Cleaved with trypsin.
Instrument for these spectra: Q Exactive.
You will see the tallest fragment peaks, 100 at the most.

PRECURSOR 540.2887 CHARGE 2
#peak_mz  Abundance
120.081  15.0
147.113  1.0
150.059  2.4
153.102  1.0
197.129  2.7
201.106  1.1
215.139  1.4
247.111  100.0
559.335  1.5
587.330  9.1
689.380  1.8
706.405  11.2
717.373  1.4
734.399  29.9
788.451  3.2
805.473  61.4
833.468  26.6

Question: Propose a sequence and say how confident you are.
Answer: RVSPFFVPM
Confidence: 99%
Other contenders: none

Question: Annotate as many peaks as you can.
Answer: F immonium (120.081) | y1 (150.059) | int(VP) (197.129) | y2 (247.111) | a5 (559.335) | b5 (587.330) | a6 (706.405) | b6-NH3 (717.373) | b6 (734.399) | a7 (805.473) | b7 (833.468)

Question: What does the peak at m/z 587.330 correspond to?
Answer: Ion: b5. m/z: 587.330. Corresponds to the first 5 residues (RVSPF), charge 1+.

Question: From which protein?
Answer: 3-oxoacyl-[acyl-carrier-protein] synthase 2 (fabF, O34340), residues 129 to 137.